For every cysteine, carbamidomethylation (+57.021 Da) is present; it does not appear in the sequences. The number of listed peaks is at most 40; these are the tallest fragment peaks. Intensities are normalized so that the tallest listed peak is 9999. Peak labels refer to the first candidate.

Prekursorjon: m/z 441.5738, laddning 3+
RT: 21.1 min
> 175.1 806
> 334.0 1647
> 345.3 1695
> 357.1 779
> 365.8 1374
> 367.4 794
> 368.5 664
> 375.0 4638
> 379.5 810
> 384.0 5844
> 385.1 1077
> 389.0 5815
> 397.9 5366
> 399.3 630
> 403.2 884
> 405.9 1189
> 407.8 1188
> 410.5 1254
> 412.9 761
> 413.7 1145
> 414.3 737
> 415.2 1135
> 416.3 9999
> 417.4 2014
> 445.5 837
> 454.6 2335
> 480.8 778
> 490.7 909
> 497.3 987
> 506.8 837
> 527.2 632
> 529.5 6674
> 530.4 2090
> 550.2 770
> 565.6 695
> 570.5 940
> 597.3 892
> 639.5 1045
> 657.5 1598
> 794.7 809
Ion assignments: none
Peptide: not identified
Measured neutral mass: 1321.700 Da

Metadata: Species sampled: Gallus gallus. Recorded for this sample: strain: Lohmann Tradition laying hens; material: egg vitelline membrane; time: 28 days storage; treatment: storage at 20 °C. Peptides were produced with trypsin as the protease. What were the spectra measured on? LTQ Orbitrap Velos. Fragment masses are of low resolution, good to about 0.5 m/z.